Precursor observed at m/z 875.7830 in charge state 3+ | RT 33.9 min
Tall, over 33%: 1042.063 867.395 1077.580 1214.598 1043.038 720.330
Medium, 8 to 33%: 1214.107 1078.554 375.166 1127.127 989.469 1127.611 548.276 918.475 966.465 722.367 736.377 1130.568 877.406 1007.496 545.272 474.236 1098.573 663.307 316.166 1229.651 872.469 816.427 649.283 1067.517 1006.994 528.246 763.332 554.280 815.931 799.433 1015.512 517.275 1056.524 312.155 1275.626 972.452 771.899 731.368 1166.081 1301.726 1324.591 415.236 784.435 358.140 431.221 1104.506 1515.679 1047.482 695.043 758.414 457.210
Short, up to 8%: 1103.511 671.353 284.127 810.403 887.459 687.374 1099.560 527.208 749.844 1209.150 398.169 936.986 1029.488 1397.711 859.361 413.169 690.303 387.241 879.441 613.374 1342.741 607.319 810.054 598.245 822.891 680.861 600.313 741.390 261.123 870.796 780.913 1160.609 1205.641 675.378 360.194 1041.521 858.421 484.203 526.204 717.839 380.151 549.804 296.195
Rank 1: VVPAFVGQALKGEDFTVFGDGSQTR - 99%
Modifications: none
Elemental formula: C118H181N31O37
Monoisotopic mass: 2624.3235 Da
Explained intensity: 27%
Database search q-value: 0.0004
Precursor neutral mass: 2624.327 Da
Residues the ladder does not order: A4-F5, G7-K11, G12-D14, G21-R25
Ion assignments:
y8: 867.395
y11: 1214.598
y7: 720.330
y23 2+: 1214.107
y5: 548.276
y9: 966.465
y19 2+ 13C: 1007.496
y4-NH3: 474.236
y6: 663.307
internal PAF: 316.166
y10: 1067.517
y19 2+: 1006.994
y20 2+: 1056.524
internal VPAF: 415.236
y14: 1515.679
b6: 613.374
internal PAFVGQ: 600.313
b3: 296.195
Probable second peptide in the scan: RVEESVVNQGWITLQEAGINLDR (3+), giving y4 517.275, y7 758.414, b7 799.433, y8 887.459, y11 1229.651, y12 1342.741

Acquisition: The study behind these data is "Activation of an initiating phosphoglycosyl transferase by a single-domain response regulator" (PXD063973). The sample was sourced from Myxococcus xanthus DK 1622. Experimental condition: strain: DK1622 background; material: cells. Protein digestion was performed with trypsin. Spectra from Orbitrap Exploris 480, fragmentation method HCD.